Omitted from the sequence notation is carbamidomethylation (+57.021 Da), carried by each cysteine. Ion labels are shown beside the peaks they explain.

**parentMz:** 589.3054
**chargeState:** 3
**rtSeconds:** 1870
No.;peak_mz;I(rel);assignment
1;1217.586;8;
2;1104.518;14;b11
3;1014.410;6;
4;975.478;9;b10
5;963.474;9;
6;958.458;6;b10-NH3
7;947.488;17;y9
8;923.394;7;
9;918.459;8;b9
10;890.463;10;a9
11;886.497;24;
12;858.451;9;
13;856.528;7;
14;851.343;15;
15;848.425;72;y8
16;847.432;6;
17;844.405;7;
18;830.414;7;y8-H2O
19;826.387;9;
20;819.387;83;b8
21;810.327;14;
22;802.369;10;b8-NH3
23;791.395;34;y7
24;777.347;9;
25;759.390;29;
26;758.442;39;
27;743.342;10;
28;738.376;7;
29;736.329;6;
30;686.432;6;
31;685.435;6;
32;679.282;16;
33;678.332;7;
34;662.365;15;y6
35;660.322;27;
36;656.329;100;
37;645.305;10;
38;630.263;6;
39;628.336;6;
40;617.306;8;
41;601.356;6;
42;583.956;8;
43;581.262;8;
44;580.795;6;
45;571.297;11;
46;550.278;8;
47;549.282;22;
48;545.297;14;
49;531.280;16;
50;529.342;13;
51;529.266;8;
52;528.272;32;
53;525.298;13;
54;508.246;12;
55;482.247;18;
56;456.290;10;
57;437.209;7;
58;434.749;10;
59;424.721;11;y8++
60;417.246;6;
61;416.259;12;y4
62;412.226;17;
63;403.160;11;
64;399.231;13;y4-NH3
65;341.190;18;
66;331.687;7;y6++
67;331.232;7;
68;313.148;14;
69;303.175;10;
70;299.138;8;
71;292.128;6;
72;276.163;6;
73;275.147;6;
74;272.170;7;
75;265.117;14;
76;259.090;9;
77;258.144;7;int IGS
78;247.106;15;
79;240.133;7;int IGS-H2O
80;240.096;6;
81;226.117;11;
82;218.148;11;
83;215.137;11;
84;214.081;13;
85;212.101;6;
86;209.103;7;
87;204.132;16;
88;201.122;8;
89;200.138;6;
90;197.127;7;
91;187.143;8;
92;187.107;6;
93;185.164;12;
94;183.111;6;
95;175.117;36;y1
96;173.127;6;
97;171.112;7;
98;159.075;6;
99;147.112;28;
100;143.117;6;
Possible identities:
  QIGSSMKSVGEVM[Oxidation]AIGR | 90%
Mods: oxidation on M13
Formula: C72H128N22O25S2
Theoretical neutral mass: 1764.8862 Da
Matched intensity: 28%
Bond coverage: 6 of 16
Measured neutral mass: 1764.894 Da

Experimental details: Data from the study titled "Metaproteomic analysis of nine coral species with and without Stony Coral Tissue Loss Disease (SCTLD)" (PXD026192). Coral skeleton with tissue was lysed in 5% SDS by brushing and tip sonication, then reduced (DTT), alkylated (CAA) and trypsin-digested on micro S-traps; label-free bottom-up LC-MS/MS on an Orbitrap Fusion Lumos. The proteins were cleaved with trypsin. The experiment used Orbitrap Fusion Lumos as its mass spectrometer.